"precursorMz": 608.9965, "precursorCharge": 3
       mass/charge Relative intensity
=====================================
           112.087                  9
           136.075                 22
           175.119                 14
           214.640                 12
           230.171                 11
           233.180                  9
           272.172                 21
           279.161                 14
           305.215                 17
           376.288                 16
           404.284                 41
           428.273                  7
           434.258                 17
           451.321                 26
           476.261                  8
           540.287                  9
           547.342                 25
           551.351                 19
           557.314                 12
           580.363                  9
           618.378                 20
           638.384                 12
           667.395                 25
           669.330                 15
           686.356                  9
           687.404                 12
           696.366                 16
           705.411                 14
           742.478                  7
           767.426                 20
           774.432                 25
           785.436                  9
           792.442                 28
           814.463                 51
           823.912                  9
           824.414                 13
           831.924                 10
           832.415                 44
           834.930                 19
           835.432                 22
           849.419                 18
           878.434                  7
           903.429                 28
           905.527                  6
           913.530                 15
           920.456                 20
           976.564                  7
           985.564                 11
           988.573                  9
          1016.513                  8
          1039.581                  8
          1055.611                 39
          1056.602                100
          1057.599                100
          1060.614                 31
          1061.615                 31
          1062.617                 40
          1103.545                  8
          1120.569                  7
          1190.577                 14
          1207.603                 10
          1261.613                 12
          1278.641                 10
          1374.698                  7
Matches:
1) [TMTpro]-ELASSLAYEERPR (99%)
Chemical formula: C73[13C]7H130N20[15N]2O26
Theoretical neutral mass: 1823.9702 Da
Error: -1.4 ppm
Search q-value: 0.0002
Observed mass: 1823.968 Da
Peak annotations:
- 112.087: imm R-NH3
- 136.075: imm Y
- 175.119: y1
- 214.640: y3 2+
- 272.172: y2
- 279.161: y4 2+
- 305.215: intact tag
- 428.273: y3
- 434.258: b1
- 540.287: y4-NH3
- 547.342: b2
- 557.314: y4
- 618.378: b3
- 669.330: y5-NH3
- 686.356: y5
- 687.404: b4-H2O
- 696.366: y12 2+
- 705.411: b4
- 774.432: b5-H2O
- 792.442: b5
- 849.419: y6
- 903.429: y7-NH3
- 905.527: b6
- 920.456: y7
- 976.564: b7
- 1016.513: y8-NH3
- 1103.545: y9-NH3
- 1120.569: y9
- 1190.577: y10-NH3
- 1207.603: y10
- 1261.613: y11-NH3
- 1278.641: y11
- 1374.698: y12-NH3

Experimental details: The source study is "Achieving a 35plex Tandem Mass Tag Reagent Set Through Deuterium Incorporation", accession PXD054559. The sample analysed here came from Homo sapiens. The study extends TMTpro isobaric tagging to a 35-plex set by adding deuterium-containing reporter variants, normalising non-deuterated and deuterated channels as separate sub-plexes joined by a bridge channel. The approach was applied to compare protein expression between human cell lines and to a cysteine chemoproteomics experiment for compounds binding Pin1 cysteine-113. Recorded for this sample: material: cells. Digestion enzyme: trypsin. Acquired with HCD fragmentation.